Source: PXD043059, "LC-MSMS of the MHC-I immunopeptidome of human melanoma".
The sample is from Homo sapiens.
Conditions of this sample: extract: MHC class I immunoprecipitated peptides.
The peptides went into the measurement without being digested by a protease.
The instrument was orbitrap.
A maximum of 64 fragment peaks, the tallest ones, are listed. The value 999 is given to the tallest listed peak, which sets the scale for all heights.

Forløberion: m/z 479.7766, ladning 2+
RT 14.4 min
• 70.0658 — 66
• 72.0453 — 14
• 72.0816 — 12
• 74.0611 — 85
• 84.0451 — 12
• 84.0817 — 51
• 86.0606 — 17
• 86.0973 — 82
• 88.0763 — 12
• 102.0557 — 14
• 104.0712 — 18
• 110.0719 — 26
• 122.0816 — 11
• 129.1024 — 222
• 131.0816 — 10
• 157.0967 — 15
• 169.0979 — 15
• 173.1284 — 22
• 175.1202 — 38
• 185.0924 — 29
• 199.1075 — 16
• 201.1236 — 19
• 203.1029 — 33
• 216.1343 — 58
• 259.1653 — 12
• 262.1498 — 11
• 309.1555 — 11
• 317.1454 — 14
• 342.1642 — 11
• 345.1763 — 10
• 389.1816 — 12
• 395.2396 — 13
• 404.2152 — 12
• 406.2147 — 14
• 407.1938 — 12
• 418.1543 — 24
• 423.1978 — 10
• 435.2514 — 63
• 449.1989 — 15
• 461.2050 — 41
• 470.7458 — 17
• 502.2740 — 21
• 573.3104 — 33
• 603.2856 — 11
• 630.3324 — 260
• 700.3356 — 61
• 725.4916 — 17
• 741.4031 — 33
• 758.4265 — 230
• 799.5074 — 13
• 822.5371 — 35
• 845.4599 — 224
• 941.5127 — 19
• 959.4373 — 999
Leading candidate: ISKGANVNR
Conf.: very high, 99%
Modified residues: none
Bond coverage: 6 of 8
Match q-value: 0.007
Observed mass: 957.539 Da
Order not shown by the fragments: N6-N8
Interpreted peaks: 175.12 is y1+ | 502.27 is y4+ | 573.31 is y5+ | 630.33 is y6+ | 758.43 is y7+ | 845.46 is y8+ | 201.12 is b2+ | 741.40 is y7-NH3+ | 173.13 is a2+ | 72.08 is imm. V | 84.08 is imm. K-NH3 | 86.10 is imm. L/I